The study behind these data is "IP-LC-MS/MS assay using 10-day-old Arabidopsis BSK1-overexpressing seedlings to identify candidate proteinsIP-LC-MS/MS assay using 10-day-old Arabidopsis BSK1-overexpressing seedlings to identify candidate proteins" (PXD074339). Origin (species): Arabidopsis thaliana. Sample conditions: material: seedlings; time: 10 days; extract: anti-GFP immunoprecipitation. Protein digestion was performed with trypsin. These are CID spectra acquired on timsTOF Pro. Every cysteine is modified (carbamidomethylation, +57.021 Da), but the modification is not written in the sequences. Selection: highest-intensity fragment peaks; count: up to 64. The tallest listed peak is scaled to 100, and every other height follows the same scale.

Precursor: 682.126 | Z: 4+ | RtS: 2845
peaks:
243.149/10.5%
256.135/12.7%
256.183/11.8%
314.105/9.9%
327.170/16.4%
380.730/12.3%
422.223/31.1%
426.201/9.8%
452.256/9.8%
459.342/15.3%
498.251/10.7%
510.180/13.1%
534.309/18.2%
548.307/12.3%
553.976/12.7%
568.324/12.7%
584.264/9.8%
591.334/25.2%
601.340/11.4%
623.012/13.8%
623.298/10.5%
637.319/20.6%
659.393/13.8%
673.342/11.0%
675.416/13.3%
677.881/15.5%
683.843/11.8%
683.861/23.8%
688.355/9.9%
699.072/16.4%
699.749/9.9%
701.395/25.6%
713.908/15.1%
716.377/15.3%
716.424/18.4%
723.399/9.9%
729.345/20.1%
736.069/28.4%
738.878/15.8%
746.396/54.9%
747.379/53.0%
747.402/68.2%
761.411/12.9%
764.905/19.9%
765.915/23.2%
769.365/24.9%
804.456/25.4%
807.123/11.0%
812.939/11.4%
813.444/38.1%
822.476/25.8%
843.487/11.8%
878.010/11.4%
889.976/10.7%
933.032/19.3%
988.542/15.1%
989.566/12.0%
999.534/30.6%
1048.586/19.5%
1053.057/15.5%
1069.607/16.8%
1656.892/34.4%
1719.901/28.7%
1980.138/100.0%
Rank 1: TIRYPDPLIKPNDTIKLDLEENK
Probability: 90%
Modified residues: none
Elemental formula: C122H201N31O39
Calculated monoisotopic mass: 2724.4698 Da
Share of listed intensity explained: 30%
Bonds covered: 8 of 22
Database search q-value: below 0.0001
Observed mass: 2724.475 Da
Peak annotations: 988.542 = y8; 716.377 = y12++; 764.905 = y13++; 1656.892 = y14; 1980.138 = y17; 534.309 = b4; 746.396 = b6; 422.223 = b7++; 1069.607 = b9; 812.939 = b14++; 243.149 = y2-H2O; 933.032 = y16-H2O++; 729.345 = b6-NH3; 677.881 = precursor-NH3++++